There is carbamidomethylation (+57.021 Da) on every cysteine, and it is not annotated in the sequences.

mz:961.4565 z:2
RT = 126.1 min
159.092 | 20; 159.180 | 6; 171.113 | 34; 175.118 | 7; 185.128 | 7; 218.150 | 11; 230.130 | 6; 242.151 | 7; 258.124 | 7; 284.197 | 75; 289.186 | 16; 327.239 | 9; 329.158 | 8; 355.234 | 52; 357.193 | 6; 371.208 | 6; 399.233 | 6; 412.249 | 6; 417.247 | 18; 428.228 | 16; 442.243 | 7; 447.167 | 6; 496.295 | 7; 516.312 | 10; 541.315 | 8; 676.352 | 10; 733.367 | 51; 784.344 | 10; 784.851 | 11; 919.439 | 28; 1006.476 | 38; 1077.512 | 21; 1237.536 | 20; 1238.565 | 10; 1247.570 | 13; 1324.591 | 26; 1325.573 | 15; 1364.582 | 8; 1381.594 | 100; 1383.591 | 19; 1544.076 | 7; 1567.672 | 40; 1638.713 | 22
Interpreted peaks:
  218.15 y2
  289.19 y3
  417.25 y4
  516.31 y5
  676.35 y6
  733.37 y7
  919.44 y8
  1006.48 y9
  1077.51 y10
  1237.54 y11
  1324.59 y12
  1381.59 y13
  1567.67 y14
  784.34 y14 2+
  1638.71 y15
  171.11 b2
  284.20 b3
  355.23 b4
  541.32 b5
  399.23 y4-H2O
  1364.58 y13-NH3
  327.24 a4
  185.13 IA internal
  230.13 AW-CO internal
  258.12 AW internal
  371.21 IAW internal
  428.23 IAWG internal
  159.09 immonium W
  784.85 y14 2+ isotope
Proposed sequence: AVIAWGSCASWGCVQAAK
Posterior probability: 0.99
Runners-up: none close
Mods: only the fixed ones
Precursor error: +0.5 ppm
Intensity explained: 85%
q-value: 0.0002
Protein match: Hydrogenase small subunit (mbhS1, O66894)
Position in protein: 150-167
Taxon: Aquifex aeolicus
Stretches of unproven order: A1-V2, A17-K18

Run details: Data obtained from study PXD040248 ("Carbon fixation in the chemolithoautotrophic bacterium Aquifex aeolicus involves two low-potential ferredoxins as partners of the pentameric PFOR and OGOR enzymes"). The analysed material came from Aquifex aeolicus. Conditions of this sample: strain: VF5; material: cells; medium: SME mineral medium with thiosulfate under H2/CO2; time: late exponential phase; extract: total protein extract (5% SDS), S-Trap digestion. Enzyme used for proteolysis: trypsin. MS/MS on Q Exactive, fragmentation by HCD.